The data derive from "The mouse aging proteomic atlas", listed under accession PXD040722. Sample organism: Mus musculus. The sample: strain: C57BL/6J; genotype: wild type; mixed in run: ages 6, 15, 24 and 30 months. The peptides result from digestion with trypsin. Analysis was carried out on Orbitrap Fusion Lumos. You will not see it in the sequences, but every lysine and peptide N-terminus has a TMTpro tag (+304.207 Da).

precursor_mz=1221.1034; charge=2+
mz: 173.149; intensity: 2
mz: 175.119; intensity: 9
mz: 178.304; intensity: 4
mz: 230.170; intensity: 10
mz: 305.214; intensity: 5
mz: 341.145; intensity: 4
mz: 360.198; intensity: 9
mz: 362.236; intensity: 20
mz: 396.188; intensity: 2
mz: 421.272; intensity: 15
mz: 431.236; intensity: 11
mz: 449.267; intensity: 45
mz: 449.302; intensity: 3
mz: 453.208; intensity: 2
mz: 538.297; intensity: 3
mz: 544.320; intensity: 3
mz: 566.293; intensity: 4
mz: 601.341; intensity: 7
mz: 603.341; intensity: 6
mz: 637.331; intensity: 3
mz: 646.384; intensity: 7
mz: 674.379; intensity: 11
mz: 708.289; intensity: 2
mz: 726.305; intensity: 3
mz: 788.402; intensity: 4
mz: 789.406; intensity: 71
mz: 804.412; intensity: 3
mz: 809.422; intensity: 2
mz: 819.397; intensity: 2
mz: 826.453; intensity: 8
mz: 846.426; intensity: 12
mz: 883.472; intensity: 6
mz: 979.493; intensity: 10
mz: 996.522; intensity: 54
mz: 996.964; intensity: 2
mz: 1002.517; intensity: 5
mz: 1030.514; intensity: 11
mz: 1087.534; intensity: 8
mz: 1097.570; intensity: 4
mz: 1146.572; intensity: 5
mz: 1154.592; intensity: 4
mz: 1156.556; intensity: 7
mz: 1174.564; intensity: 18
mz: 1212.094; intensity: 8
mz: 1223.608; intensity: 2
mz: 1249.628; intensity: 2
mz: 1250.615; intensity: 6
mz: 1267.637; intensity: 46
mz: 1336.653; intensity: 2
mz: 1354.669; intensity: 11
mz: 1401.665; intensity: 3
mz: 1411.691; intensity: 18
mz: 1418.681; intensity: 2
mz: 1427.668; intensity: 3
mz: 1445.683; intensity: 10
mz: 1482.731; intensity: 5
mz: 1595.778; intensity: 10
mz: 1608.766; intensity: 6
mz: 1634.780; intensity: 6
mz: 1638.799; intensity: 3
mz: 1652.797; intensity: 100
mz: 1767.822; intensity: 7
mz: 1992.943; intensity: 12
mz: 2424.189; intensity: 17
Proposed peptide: GSPGADGP[Oxidation]AGSP[Oxidation]GTP[Oxidation]GPQGIAGQR [probable]
Mods: oxidation on P8, oxidation on P12 and oxidation on P15
Calculated monoisotopic mass: 2440.1903 Da
Backbone bonds with an ion: 20 of 23
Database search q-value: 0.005
Neutral mass: 2440.192 Da
Labelled peaks:
mz: 173.149; intensity: 2; ann: none
mz: 175.119; intensity: 9; ann: y1
mz: 178.304; intensity: 4; ann: none
mz: 230.170; intensity: 10; ann: none
mz: 305.214; intensity: 5; ann: tag ion
mz: 341.145; intensity: 4; ann: int PGAD
mz: 360.198; intensity: 9; ann: y3
mz: 362.236; intensity: 20; ann: b1
mz: 396.188; intensity: 2; ann: int P[Oxidation]GPQ
mz: 421.272; intensity: 15; ann: a2
mz: 431.236; intensity: 11; ann: y4
mz: 449.267; intensity: 45; ann: b2
mz: 449.302; intensity: 3; ann: none
mz: 453.208; intensity: 2; ann: int P[Oxidation]GPQG
mz: 538.297; intensity: 3; ann: none
mz: 544.320; intensity: 3; ann: y5
mz: 566.293; intensity: 4; ann: int P[Oxidation]GPQGI
mz: 601.341; intensity: 7; ann: y6
mz: 603.341; intensity: 6; ann: b4
mz: 637.331; intensity: 3; ann: none
mz: 646.384; intensity: 7; ann: a5
mz: 674.379; intensity: 11; ann: b5
mz: 708.289; intensity: 2; ann: none
mz: 726.305; intensity: 3; ann: none
mz: 788.402; intensity: 4; ann: none
mz: 789.406; intensity: 71; ann: b6
mz: 804.412; intensity: 3; ann: none
mz: 809.422; intensity: 2; ann: y8-NH3
mz: 819.397; intensity: 2; ann: none
mz: 826.453; intensity: 8; ann: y8
mz: 846.426; intensity: 12; ann: b7
mz: 883.472; intensity: 6; ann: y9
mz: 979.493; intensity: 10; ann: y10-NH3
mz: 996.522; intensity: 54; ann: y10
mz: 996.964; intensity: 2; ann: y22²⁺
mz: 1002.517; intensity: 5; ann: a9
mz: 1030.514; intensity: 11; ann: b9
mz: 1087.534; intensity: 8; ann: b10
mz: 1097.570; intensity: 4; ann: y11
mz: 1146.572; intensity: 5; ann: a11
mz: 1154.592; intensity: 4; ann: y12
mz: 1156.556; intensity: 7; ann: b11-H2O
mz: 1174.564; intensity: 18; ann: b11
mz: 1212.094; intensity: 8; ann: parent-H2O²⁺
mz: 1223.608; intensity: 2; ann: none
mz: 1249.628; intensity: 2; ann: y13-H2O
mz: 1250.615; intensity: 6; ann: y13-NH3
mz: 1267.637; intensity: 46; ann: y13
mz: 1336.653; intensity: 2; ann: y14-H2O
mz: 1354.669; intensity: 11; ann: y14
mz: 1401.665; intensity: 3; ann: none
mz: 1411.691; intensity: 18; ann: y15
mz: 1418.681; intensity: 2; ann: none
mz: 1427.668; intensity: 3; ann: b14-H2O
mz: 1445.683; intensity: 10; ann: b14
mz: 1482.731; intensity: 5; ann: y16
mz: 1595.778; intensity: 10; ann: y17
mz: 1608.766; intensity: 6; ann: none
mz: 1634.780; intensity: 6; ann: y18-H2O
mz: 1638.799; intensity: 3; ann: none
mz: 1652.797; intensity: 100; ann: y18
mz: 1767.822; intensity: 7; ann: y19
mz: 1992.943; intensity: 12; ann: y22
mz: 2424.189; intensity: 17; ann: none